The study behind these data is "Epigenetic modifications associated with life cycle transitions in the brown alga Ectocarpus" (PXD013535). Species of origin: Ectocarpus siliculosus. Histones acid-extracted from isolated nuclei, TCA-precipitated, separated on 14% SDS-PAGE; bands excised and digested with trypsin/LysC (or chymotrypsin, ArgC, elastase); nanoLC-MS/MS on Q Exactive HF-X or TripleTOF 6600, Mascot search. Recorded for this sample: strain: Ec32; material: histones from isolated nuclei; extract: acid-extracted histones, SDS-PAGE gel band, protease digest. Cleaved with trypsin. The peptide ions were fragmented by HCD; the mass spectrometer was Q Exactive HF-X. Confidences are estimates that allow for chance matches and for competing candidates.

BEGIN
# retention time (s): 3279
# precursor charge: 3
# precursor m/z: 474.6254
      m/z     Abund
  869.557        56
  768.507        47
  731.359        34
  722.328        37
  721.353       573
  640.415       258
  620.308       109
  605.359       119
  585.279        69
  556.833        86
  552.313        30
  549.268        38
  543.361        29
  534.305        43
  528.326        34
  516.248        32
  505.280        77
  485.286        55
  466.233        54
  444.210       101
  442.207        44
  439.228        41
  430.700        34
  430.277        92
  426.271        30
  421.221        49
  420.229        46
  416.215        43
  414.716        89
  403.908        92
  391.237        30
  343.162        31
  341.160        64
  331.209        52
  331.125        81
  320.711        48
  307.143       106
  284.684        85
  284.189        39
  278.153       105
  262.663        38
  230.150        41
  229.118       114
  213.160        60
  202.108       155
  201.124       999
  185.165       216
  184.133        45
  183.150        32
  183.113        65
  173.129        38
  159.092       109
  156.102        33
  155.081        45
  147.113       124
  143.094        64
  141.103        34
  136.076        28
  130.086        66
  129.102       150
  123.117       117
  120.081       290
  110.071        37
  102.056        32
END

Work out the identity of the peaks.
y6 at 640.415, a2 at 185.165, y11^2 at 605.359, W immonium at 159.092, y4 at 430.277, y11^3 at 403.908, y10^2 at 556.833, int. PGW at 341.160, b2 at 213.160, y8 at 869.557, y3 at 331.209, y6^2 at 320.711, y7 at 768.507, int. PGWT at 442.207, y9^2 at 528.326, y5 at 543.361

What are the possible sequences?
IVPGWTKPIVVGR [0.99]
Probable co-eluting peptide: SLHTLFGDELC[+57.0215]K (3+), giving y1 at 147.113, b2 at 201.124, y2 at 307.143, y3 at 420.229, b4 at 439.228, y4 at 549.268, b5 at 552.313